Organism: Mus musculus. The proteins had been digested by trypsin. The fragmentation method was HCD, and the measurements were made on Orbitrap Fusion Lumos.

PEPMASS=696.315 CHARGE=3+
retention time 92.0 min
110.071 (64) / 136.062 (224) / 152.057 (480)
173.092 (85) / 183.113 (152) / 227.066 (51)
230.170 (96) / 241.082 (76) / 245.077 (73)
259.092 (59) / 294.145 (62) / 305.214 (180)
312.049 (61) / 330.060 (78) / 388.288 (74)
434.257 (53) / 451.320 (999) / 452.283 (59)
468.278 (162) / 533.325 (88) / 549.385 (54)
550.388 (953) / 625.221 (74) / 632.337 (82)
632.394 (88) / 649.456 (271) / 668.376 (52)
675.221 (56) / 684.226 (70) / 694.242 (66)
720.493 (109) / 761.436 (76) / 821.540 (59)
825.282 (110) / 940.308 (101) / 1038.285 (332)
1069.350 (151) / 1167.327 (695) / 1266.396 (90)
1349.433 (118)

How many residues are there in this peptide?
15 amino acid residues.

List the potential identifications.
(+42.01)-SDQDHS(+79.97)MDEVTAVVK(+304.21) (98%)

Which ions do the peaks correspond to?
imm H (110.071), TA internal (173.092), b2-H2O (227.066), b2 (245.077), whole tag (305.214), y1 (451.320), y2 (550.388), b5 (625.221), y3 (649.456), b11-H2O(2+) (675.221), b11(2+) (684.226), b6-H3PO4 (694.242), y4 (720.493), y5 (821.540), b7-H3PO4 (825.282), b8-H3PO4 (940.308), b8 (1038.285), b9-H3PO4 (1069.350), b9 (1167.327), b10 (1266.396), b11-H2O (1349.433)

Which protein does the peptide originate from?
Transcription factor Sp1 (Sp1, O89090), residues 2 to 16.

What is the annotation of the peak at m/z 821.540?
It is y5 at m/z 821.540: the last 5 residues (TAVVK), charge 1+.